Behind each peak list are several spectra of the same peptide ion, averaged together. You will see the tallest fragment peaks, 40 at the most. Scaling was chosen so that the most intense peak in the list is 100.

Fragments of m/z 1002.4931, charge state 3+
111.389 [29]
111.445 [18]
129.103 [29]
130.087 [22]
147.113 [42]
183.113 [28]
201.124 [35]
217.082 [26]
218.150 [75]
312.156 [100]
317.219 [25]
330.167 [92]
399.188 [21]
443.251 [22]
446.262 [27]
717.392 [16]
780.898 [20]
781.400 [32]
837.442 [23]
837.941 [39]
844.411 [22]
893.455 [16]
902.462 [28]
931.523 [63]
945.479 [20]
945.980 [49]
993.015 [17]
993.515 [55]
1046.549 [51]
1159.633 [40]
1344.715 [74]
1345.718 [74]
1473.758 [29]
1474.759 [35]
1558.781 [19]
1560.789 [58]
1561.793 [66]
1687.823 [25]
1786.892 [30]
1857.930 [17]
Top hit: QQLSVQQQNGC[+57.0215]WTLVQHQEAEIQPR - 60% or ASDEEGTRVSINNASAEELARAM[+15.9949]NGVGLK - 15% or something else - 25%
Ion assignments for the leading candidate: none

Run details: The biological source of the sample is Escherichia coli. Peptide fragmentation: HCD.